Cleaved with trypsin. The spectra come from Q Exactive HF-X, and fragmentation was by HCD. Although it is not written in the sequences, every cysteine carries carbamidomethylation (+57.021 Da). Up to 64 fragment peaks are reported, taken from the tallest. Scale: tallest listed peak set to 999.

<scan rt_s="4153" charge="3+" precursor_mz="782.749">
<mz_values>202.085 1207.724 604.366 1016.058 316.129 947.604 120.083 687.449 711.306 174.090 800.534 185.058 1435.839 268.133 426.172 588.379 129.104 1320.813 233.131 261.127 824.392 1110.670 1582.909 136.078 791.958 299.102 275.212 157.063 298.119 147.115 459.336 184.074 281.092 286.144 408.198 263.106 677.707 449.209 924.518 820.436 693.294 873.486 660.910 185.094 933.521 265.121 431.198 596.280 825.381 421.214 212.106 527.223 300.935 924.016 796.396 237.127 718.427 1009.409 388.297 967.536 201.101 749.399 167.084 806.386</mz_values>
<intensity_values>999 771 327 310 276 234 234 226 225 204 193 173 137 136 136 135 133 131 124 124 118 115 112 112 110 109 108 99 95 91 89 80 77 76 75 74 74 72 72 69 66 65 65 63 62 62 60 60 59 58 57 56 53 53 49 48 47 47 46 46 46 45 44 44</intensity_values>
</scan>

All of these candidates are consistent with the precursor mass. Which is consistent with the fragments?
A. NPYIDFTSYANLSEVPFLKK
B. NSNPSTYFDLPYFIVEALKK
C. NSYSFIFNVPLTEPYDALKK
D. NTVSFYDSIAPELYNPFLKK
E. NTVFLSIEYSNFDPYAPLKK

Final answer: B, NSNPSTYFDLPYFIVEALKK. Matches among the b and y ions: 4 for A, 23 for B, 5 for C, 3 for D and 3 for E.

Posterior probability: 99%
Identified fragments:
m/z 120.083: immonium F
m/z 129.104: y1-H2O
m/z 136.078: immonium Y
m/z 147.115: y1
m/z 167.084: internal PS-H2O
m/z 174.090: a2
m/z 184.074: b2-H2O
m/z 185.058: b2-NH3
m/z 185.094: internal PS
m/z 202.085: b2
m/z 212.106: internal NP
m/z 233.131: internal PY-CO
m/z 237.127: internal TY-CO
m/z 261.127: internal PY
m/z 263.106: internal FD
m/z 265.121: internal TY
m/z 268.133: internal PST-H2O
m/z 275.212: y2
m/z 286.144: internal PST
m/z 298.119: b3-H2O
m/z 299.102: b3-NH3
m/z 316.129: b3
m/z 388.297: y3
m/z 408.198: internal PYF
m/z 426.172: internal YFD
m/z 449.209: internal PSTY
m/z 459.336: y4
m/z 527.223: internal TYFD
m/z 588.379: y5
m/z 596.280: internal PSTYF
m/z 604.366: y10++
m/z 660.910: y11++
m/z 677.707: y17+++
m/z 687.449: y6
m/z 711.306: internal PSTYFD
m/z 718.427: y12++
m/z 749.399: internal PYFIVE
m/z 791.958: y13++
m/z 800.534: y7
m/z 873.486: y14++
m/z 924.016: y15++
m/z 924.518: y15++ iso1
m/z 947.604: y8
m/z 967.536: y16++
m/z 1009.409: b9-NH3
m/z 1016.058: y17++
m/z 1110.670: y9
m/z 1207.724: y10
m/z 1320.813: y11
m/z 1435.839: y12
m/z 1582.909: y13